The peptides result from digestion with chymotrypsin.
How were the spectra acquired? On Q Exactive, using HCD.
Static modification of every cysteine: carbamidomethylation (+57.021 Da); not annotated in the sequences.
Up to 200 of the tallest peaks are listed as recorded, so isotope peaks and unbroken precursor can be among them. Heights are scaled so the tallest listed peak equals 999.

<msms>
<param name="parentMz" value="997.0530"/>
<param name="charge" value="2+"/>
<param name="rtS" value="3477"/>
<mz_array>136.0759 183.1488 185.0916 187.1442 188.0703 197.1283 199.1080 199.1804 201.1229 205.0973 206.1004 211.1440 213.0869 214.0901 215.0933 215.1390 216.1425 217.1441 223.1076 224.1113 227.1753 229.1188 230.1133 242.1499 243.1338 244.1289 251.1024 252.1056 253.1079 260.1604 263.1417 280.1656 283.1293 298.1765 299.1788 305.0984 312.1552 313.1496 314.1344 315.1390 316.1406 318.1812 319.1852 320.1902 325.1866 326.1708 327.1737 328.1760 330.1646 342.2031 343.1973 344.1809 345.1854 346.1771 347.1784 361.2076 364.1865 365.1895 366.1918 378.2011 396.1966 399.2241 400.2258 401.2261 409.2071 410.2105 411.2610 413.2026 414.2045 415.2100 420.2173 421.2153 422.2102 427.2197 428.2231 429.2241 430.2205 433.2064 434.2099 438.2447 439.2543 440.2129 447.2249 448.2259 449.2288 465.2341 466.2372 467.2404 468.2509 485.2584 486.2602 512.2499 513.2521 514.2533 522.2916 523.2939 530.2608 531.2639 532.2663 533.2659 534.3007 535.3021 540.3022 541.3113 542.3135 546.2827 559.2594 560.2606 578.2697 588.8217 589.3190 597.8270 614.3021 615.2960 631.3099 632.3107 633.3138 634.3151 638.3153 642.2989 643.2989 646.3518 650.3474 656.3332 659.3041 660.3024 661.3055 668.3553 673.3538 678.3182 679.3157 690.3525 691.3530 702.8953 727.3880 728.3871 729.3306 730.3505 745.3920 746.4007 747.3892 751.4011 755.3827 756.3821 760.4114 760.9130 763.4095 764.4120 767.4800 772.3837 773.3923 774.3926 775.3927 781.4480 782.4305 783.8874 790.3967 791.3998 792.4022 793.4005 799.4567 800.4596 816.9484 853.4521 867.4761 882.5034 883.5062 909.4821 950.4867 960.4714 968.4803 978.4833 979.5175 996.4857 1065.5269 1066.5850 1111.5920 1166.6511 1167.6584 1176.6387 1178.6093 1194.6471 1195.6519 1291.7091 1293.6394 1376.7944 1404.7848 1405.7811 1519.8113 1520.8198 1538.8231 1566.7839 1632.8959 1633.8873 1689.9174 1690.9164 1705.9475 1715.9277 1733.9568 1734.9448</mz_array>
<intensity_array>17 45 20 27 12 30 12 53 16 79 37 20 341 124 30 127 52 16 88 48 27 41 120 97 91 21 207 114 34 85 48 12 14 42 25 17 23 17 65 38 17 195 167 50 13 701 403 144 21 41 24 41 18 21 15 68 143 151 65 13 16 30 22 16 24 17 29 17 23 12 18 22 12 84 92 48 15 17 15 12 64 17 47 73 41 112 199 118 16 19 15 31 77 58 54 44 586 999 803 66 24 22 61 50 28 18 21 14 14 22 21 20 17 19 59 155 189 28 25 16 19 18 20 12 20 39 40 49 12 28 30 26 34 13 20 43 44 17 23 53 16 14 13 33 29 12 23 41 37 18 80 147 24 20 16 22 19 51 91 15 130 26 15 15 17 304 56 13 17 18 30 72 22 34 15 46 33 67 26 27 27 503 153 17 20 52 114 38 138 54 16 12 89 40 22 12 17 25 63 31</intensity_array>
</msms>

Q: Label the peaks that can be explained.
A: y2 +QL = 260.1604, y3 +T = 361.2076, y7 = 799.4567, y10 +PSQ = 1111.5920, y14 = 1538.8231, b2 +LI = 227.1753, b3 +D = 342.2031, b7 = 767.4800, b8 +D = 882.5034, b10 +PS = 1066.5850, b11 +Q = 1194.6471, b11²⁺ = 597.8270, b12 +P = 1291.7091, b12²⁺ = 646.3518, b13 +I = 1404.7848, b13²⁺ = 702.8953, b14 +D = 1519.8113, b14²⁺ = 760.4114, b15 +L = 1632.8959, b15²⁺ = 816.9484, b16 +T = 1733.9568, b16²⁺ = 867.4761, y2-H2O = 242.1499, y2-NH3 = 243.1338, y3-H2O = 343.1973, y3-NH3 = 344.1809, y7-H2O = 781.4480, y7-NH3 = 782.4305, b11-H2O = 1176.6387, b11-H2O²⁺ = 588.8217, b14-H2O²⁺ = 751.4011, b16-H2O = 1715.9277, a2 = 199.1804, a11 = 1166.6511, a13 = 1376.7944, a16 = 1705.9475, int(VDP) = 312.1552, int(PSQ) = 313.1496, int(PID) = 326.1708, int(DLT) = 330.1646, int(IDLG) = 399.2241, int(GRVD) = 428.2231, int(PIDL) = 439.2543, int(PIDLT) = 540.3022, int(PSQPID) = 638.3153, y3-NH3 M+1 = 345.1854, int(GRVD) M+1 = 429.2241, b11-H2O²⁺ M+1 = 589.3190, b14²⁺ M+1 = 760.9130, y7 M+1 = 800.4596, b8 M+1 = 883.5062, a11 M+1 = 1167.6584, b11 M+1 = 1195.6519, b13 M+1 = 1405.7811, b14 M+1 = 1520.8198, b15 M+1 = 1633.8873

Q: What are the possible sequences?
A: LIDLGRVDPSQPIDLTQL [99%]

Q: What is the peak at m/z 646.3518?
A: Ion: b12²⁺. m/z: 646.3518. Corresponds to the first 12 residues (LIDLGRVDPSQP), charge 2+.

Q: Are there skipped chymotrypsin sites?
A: 3 skipped, after L1, L4 and L15.